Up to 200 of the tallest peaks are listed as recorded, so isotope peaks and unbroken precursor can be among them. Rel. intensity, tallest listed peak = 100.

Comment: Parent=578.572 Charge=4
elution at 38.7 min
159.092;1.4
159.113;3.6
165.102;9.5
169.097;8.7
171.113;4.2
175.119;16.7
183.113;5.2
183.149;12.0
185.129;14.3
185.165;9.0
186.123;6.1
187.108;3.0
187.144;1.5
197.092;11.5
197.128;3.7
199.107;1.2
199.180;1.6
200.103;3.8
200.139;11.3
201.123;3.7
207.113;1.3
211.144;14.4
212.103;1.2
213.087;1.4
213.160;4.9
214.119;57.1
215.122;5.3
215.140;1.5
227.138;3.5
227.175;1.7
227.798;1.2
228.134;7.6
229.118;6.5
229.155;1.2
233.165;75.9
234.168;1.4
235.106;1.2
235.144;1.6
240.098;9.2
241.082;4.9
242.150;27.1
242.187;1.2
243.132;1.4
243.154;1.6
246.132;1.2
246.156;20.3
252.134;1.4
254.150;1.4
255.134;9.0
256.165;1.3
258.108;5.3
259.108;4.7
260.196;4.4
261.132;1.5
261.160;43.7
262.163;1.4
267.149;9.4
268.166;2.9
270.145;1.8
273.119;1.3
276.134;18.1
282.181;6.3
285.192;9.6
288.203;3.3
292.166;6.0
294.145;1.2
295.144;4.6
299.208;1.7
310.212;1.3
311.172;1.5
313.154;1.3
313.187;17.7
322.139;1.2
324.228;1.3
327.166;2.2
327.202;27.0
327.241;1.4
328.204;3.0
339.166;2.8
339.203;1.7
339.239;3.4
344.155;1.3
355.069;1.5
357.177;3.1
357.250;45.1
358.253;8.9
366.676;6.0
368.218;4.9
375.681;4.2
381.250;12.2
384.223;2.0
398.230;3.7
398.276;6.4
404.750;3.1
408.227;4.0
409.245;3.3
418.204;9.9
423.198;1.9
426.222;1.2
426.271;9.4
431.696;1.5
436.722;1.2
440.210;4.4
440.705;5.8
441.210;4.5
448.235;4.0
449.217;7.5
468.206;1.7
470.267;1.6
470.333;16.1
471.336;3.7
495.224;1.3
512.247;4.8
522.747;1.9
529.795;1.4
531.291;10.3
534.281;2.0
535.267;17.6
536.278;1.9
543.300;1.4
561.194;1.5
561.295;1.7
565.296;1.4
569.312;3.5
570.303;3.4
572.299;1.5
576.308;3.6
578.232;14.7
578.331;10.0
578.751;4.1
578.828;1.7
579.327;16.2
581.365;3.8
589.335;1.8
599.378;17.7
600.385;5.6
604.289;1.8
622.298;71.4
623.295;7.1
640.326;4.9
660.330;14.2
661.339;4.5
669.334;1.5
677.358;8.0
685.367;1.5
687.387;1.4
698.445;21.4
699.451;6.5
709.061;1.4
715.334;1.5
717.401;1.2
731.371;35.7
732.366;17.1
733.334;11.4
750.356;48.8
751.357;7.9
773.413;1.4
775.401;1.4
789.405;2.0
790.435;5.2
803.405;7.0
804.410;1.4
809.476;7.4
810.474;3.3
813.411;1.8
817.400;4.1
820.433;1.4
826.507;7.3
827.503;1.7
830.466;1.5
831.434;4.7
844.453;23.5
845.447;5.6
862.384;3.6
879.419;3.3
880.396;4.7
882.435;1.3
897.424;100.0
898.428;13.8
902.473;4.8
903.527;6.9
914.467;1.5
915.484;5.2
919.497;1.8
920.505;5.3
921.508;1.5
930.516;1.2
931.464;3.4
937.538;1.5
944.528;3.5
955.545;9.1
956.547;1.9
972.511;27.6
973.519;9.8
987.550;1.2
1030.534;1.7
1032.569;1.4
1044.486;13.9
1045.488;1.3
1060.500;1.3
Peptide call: VNIVYKPATGNAQEQVELPLK
Certainty: confident
Calculated monoisotopic mass: 2310.2583 Da | Intensity explained: 22% | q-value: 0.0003 | Taxon: Myxococcus xanthus | Observed mass: 2310.259 Da
Peaks accounted for: 186.123 is a2 | 197.092 is b2-NH3 | 214.119 is b2 | 215.122 is b2 13C | 242.187 is y2-H2O | 252.134 is int PAT-H2O | 260.196 is y2 | 270.145 is int PAT | 273.119 is int TGN | 299.208 is a3 | 324.228 is int LPL | 327.166 is int PATG | 327.202 is b3 | 328.204 is b3 13C | 339.166 is int EQV-H2O | 339.239 is y3-H2O | 344.155 is int ATGN | 357.177 is int EQV | 357.250 is y3 | 358.253 is y3 13C | 398.276 is a4 | 404.750 is y7-H2O++ | 409.245 is b4-NH3 | 426.271 is b4 | 441.210 is int PATGN | 470.333 is y4 | 471.336 is y4 13C | 512.247 is int PATGNA | 569.312 is y10-NH3++ | 581.365 is y5-H2O | 589.335 is b5 | 599.378 is y5 | 600.385 is y5 13C | 698.445 is y6 | 699.451 is y6 13C | 789.405 is y15-NH3++ | 809.476 is y7-NH3 | 810.474 is y7-NH3 13C | 826.507 is y7 | 827.503 is y7 13C | 937.538 is y8-H2O | 955.545 is y8 | 956.547 is y8 13C
Apparently also in the isolation window: LFFQSSC(+57.02)LR (2+), giving 175.119 is y1 | 261.160 is b2 | 288.203 is y2 | 408.227 is b3 | 448.235 is y3 | 535.267 is y4 | 622.298 is y5 | 750.356 is y6 | 897.424 is y7

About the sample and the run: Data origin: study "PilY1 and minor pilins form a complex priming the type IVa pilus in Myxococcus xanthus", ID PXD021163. The sample comes from Myxococcus xanthus DK 1622. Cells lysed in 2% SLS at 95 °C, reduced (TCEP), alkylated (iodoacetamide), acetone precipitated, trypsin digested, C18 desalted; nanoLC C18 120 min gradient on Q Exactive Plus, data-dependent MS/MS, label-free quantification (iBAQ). Experimental condition: strain: DK1622 derivative. enzyme=trypsin.